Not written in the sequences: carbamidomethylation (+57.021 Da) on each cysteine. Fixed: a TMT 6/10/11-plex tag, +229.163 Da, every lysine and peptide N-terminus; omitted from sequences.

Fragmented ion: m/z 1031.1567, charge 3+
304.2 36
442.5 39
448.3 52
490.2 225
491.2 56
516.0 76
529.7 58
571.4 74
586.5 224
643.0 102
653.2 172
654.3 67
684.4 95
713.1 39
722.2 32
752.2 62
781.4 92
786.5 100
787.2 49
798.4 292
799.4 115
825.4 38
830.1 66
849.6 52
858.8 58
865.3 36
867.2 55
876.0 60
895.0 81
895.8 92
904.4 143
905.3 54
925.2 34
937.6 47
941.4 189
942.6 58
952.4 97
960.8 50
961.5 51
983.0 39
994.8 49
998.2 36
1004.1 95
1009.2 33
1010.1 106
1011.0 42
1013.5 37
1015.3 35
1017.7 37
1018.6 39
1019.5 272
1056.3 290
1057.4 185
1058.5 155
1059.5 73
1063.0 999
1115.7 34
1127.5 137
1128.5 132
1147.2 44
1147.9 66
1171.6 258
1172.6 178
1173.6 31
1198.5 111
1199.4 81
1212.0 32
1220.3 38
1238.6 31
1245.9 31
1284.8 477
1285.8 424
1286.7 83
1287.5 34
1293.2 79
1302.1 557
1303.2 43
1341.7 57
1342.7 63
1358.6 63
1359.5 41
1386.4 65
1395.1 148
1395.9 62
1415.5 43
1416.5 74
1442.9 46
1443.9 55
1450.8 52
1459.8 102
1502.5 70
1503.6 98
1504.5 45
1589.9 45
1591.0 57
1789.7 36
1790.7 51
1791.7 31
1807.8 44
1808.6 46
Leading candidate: VIEINPYLLGTM(+15.99)SGCAADCQYWER - 99%
Modifications: oxidation on M12
Share of listed intensity explained: 51%
Cleavages seen: 17 of 23
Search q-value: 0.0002
Protein's organism: Mus musculus
Precursor neutral mass: 3090.448 Da
Stretches of unproven order: V1-E3, P6-L8, C19-Q20, E23-R24
Ions assigned: [(304.2, "y2"), (490.2, "y3"), (653.2, "y4"), (941.4, "y6"), (1056.3, "y7"), (1127.5, "y8"), (1198.5, "y9"), (1358.6, "y10"), (1415.5, "y11"), (1502.5, "y12"), (825.4, "y13^2+"), (876.0, "y14^2+"), (904.4, "y15^2+"), (960.8, "y16^2+"), (571.4, "b3"), (684.4, "b4"), (798.4, "b5"), (1171.6, "b8"), (586.5, "b8^2+"), (1284.8, "b9"), (643.0, "b9^2+"), (1341.7, "b10"), (1442.9, "b11"), (1589.9, "b12"), (983.0, "b16^2+"), (1018.6, "b17^2+"), (1395.1, "b22^2+"), (1790.7, "y15-17"), (786.5, "b12-18^2+"), (781.4, "y5 or b5-17"), (895.8, "y15-17^2+ or y15-18^2+"), (952.4, "y16-17^2+ or y16-18^2+"), (491.2, "y3 13C"), (654.3, "y4 13C"), (799.4, "b5 13C"), (942.6, "y6 13C"), (1057.4, "y7 13C"), (1172.6, "b8 13C"), (1199.4, "y9 13C"), (1285.8, "b9 13C"), (1359.5, "y10 13C"), (1791.7, "y15-17 13C")]

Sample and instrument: The material is from Mus musculus. Experimental condition: material: liver; strain: Collaborative Cross inbred strains (mixed); mixed: 10 Collaborative Cross mice of both sexes plus pooled reference channel. Peptides were generated by digestion with trypsin. The instrument in this experiment was Orbitrap Fusion Lumos; ions were fragmented by CID. Low-resolution MS/MS; allow 0.5 m/z on fragment masses.